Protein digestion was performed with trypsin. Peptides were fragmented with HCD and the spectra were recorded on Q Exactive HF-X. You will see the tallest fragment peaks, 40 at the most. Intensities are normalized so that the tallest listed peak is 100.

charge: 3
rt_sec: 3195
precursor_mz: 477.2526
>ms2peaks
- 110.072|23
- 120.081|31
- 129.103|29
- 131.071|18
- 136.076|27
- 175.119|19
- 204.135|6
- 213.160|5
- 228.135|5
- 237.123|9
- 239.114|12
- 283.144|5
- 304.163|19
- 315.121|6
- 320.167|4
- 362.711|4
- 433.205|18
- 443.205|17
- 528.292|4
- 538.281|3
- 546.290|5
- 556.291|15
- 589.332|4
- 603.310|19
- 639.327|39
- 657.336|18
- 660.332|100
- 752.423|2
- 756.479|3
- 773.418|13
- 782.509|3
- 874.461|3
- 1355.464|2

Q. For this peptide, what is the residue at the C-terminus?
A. Arginine, written R.

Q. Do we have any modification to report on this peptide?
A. No, none to report.

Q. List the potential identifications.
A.
- HTGFLTIGGIEER [99%]

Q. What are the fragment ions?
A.
* 110.072 = immonium H
* 120.081 = immonium F
* 175.119 = y1
* 228.135 = int. IGG
* 239.114 = b2
* 304.163 = y2
* 320.167 = b6-H2O++
* 433.205 = y3
* 443.205 = b4
* 528.292 = a5
* 538.281 = b5-H2O
* 546.290 = y4
* 556.291 = b5
* 603.310 = y5
* 639.327 = b6-H2O
* 657.336 = b6
* 660.332 = y6
* 773.418 = y7
* 874.461 = y8

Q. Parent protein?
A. Plasmepsin II (PMII, Q8I6V3), residues 288 to 300.

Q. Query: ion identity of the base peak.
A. m/z 660.332 is y6: the last 6 residues (GGIEER), charge 1+.

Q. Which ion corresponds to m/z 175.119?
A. The ion y1 gives the peak at m/z 175.119; it corresponds to the last residue (R), charge 1+.